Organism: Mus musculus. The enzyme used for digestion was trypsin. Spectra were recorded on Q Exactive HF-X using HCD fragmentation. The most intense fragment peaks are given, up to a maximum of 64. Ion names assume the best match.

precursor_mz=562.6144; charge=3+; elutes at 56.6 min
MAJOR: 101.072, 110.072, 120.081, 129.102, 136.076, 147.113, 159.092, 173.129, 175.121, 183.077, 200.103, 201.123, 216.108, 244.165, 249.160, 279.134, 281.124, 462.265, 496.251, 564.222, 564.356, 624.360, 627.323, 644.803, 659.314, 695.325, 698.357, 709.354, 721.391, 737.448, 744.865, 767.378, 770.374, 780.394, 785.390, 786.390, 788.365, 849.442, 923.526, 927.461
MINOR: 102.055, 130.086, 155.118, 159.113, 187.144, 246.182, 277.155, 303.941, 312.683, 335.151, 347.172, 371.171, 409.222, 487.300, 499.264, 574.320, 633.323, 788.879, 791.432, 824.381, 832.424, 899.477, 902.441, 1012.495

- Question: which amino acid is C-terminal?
  R, arginine.

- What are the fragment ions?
  y1: 175.121
y3: 409.222
y4: 496.251
y5: 659.314
y6: 788.365
y13^2: 786.390
b4: 499.264
b5: 627.323
b6: 698.357
b7: 785.390
b7-H2O: 767.378
Imm-Q: 101.072
Imm-E: 102.055
Imm-Y: 136.076

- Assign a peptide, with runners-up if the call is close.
  NRIDQASLEYSYAR, probability 99%
Probably co-isolated: TTWLHQALR, charge 2, m/z 563.31; its peaks: y4 487.300, y5 624.360, y6 737.448, y7 923.526